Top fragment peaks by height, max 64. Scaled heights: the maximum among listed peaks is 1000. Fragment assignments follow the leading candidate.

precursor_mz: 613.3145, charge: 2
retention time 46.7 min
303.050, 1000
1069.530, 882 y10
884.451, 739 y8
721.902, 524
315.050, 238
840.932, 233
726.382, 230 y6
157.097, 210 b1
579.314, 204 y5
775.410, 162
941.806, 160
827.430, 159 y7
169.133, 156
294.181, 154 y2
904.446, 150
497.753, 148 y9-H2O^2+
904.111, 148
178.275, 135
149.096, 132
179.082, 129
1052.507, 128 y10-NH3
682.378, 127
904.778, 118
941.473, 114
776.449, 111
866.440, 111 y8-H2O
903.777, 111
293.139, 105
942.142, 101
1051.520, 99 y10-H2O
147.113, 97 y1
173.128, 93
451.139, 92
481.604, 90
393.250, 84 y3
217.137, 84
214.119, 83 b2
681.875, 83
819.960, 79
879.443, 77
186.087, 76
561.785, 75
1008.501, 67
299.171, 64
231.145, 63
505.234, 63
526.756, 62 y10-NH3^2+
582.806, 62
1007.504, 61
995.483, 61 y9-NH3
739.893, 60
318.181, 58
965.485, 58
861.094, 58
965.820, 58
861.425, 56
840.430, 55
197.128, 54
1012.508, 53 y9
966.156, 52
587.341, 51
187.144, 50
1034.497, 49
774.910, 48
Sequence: [+43.0058]-IGQGTFGEVFK [probable]
PTMs: carbamylation on the N-terminus | Monoisotopic mass: 1224.6139 Da | Error: +0.5 ppm | Bond coverage: 9 of 10 | Observed mass: 1224.614 Da | Order taken from the database: G7-E8

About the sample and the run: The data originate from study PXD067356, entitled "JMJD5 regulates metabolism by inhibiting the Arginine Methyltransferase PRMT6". The study's record names Homo sapiens and Mus musculus. Sample details: genotype: JMJD5 catalytically dead mutant. The protein sample was treated with trypsin for digestion. The instrument in this experiment was Orbitrap Fusion Lumos; ions were fragmented by HCD.